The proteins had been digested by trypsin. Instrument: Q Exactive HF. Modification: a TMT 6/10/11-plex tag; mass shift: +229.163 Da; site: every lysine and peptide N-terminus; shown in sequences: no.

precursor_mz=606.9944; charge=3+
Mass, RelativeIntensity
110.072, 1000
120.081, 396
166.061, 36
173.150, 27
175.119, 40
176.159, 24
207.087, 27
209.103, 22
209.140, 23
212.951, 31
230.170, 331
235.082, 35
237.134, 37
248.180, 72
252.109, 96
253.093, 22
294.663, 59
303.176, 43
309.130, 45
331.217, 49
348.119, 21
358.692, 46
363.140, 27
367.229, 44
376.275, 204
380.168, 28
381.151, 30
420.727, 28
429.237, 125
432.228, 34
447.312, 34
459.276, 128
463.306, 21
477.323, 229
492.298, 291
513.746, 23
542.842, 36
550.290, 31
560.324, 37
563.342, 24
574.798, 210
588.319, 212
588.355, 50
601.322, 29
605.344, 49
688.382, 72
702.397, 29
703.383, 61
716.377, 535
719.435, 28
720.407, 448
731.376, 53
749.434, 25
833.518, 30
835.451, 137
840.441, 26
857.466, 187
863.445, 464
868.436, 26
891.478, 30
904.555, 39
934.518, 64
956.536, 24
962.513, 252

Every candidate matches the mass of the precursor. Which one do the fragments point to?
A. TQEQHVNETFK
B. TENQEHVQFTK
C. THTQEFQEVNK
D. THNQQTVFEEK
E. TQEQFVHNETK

Answer E: TQEQFVHNETK.

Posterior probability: 99%
Identified fragments: 110.072 imm. H, 716.377 b4, 863.445 b5, 720.407 y4, 120.081 imm. F, 230.170 cleaved tag, 962.513 b6, 477.323 y2, 588.319 b3, 376.275 y1, 857.466 y5, 835.451 a5, 459.276 b2, 429.237 y5++, 252.109 int(HN), 688.382 a4, 934.518 a6, 703.383 y4-NH3, 588.355 y3-H2O, 331.217 b1, 560.324 a3, 237.134 int(VH), 550.290 b7++, 381.151 int(HNE), 702.397 y4-H2O, 601.322 p-NH3+++, 420.727 y5-NH3++, 363.140 int(HNE-H2O), 840.441 y5-NH3, 956.536 y6, 209.140 int(VH-CO)